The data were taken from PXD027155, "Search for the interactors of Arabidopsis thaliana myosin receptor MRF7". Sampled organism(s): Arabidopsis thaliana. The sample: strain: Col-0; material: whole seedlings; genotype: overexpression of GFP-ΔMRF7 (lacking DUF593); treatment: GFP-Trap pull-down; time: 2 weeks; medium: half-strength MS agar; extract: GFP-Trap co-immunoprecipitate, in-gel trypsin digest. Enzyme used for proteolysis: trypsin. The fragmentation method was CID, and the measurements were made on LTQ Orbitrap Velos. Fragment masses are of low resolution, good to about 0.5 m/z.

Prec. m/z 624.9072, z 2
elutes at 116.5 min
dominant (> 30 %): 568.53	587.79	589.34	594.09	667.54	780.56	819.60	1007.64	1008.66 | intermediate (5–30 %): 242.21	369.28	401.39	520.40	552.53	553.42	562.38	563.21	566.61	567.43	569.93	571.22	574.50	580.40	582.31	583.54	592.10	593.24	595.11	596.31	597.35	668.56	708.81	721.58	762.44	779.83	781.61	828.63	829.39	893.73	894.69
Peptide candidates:
#1 LKNLLFFLLK [99%]
Modified residues: none | Elemental formula: C64H105N13O12 | Precursor mass error: -0.6 ppm | Bond coverage: 6 of 9 | Measured neutral mass: 1247.800 Da | Residues whose order the peaks leave open: F7-K10
Labelled peaks: 520.40 y4, 667.54 y5, 780.56 y6, 893.73 y7, 1007.64 y8, 568.53 y9++, 242.21 b2, 582.31 b5, 668.56 y5 iso1, 781.61 y6 iso1, 894.69 y7 iso1, 1008.66 y8 iso1